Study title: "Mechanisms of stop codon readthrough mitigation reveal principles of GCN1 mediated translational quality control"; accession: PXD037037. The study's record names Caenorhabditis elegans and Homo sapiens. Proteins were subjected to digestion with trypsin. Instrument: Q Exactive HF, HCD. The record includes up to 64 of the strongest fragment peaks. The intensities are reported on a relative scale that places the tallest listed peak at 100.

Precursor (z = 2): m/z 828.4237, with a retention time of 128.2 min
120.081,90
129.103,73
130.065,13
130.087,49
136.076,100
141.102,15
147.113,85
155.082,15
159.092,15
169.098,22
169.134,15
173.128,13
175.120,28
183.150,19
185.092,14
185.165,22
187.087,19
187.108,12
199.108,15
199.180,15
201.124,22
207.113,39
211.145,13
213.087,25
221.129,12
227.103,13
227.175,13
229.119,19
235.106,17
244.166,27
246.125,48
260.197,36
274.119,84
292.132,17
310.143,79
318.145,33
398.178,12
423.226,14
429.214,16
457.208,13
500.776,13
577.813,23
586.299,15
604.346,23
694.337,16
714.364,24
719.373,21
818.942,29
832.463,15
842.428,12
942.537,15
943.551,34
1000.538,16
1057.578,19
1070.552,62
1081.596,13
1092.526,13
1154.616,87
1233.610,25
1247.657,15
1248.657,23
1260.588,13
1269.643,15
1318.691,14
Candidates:
* SWIDPGPAIDIQSTR [0.99]
Mods: none
Theoretical neutral mass: 1654.8315 Da
Error: +0.8 ppm
Backbone bonds with an ion: 9 of 14
From protein: Abhydrolase domain-containing protein lid-1 (lid-1, O02218)
Measured neutral mass: 1654.833 Da
Matched peaks: 175.120 is y1, 604.346 is y5, 719.373 is y6, 832.463 is y7, 1000.538 is y9, 500.776 is y9++, 1057.578 is y10, 1154.616 is y11, 577.813 is y11++, 1269.643 is y12, 274.119 is b2, 246.125 is a2, 159.092 is immonium W